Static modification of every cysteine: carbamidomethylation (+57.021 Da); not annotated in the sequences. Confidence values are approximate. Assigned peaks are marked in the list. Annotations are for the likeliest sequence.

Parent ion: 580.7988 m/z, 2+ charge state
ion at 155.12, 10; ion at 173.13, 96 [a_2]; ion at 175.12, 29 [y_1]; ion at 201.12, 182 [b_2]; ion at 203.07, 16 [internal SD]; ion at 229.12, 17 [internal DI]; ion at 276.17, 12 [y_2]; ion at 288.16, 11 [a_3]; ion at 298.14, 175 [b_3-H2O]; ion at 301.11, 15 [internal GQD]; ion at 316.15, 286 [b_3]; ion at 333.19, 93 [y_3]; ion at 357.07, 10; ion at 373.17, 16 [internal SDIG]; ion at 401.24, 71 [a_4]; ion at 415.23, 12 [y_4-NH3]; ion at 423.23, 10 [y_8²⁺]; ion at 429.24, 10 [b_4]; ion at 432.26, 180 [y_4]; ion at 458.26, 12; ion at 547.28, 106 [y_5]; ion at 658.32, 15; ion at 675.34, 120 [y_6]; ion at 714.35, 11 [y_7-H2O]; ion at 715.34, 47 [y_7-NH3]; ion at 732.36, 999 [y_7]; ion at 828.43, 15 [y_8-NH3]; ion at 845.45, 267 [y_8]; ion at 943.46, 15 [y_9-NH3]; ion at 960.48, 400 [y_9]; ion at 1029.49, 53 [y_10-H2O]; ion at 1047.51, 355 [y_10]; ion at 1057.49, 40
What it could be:
- LSDIGQDVGTR (confident)
Molecular formula: C47H81N15O19 | Monoisotopic mass: 1159.5833 Da | Bond coverage: 10 of 10 | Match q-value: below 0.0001 | Source protein: Trafficking protein particle complex subunit 5 (LOC113500059, A0A7E5W7P5) | Residues: 52-62 | Protein's organism: Trichoplusia ni | Neutral mass: 1159.583 Da | Residues the ladder does not order: none

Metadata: Organisms in this study: Spodoptera frugiperda and Trichoplusia ni. Recorded for this sample: strain: High Five; material: cells; extract: tryptic peptides, high pH reversed-phase prefractionated; method: MaxQuant Andromeda peak list, HCD FTMS. Digestion: trypsin. The peak lists were processed by MaxQuant, which moves fragments of known charge to their 1+ m/z.